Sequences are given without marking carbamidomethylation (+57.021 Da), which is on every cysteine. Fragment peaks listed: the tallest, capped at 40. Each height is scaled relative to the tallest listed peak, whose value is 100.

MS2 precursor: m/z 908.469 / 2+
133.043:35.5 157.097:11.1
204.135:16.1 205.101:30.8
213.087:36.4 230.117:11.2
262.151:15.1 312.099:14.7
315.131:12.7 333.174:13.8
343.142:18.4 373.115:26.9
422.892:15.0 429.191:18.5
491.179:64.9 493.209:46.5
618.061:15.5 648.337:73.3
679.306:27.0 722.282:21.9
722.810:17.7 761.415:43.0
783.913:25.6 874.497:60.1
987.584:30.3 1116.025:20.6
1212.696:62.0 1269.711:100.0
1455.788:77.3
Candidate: TMQGEGPQLLLSEAVSR
Confidence in the match: 0.99
PTMs: none | Elemental formula: C76H130N22O27S | Theoretical neutral mass: 1814.9196 Da | Explained intensity: 57% | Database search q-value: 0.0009 | Measured neutral mass: 1814.923 Da
Assignments: y_2 262.151; y_6 648.337; y_7 761.415; y_8 874.497; y_9 987.584; y_11 1212.696; y_12 1269.711; y_14 1455.788; y_15-NH3(2+) 783.913; b_3-H2O 343.142; a_2 205.101; internal QGE 315.131

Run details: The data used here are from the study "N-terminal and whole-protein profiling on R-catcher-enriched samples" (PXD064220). Sample from Homo sapiens. Recorded for this sample: material: cell line lysate, R-catcher-enriched proteins; treatment: R-catcher pull-down (N-terminal arginylation binder); extract: whole-protein tryptic digest, high-pH RPLC fractionated; fraction: high-pH fraction 05. The sample was digested using trypsin. Instrument and fragmentation method: Q Exactive, HCD.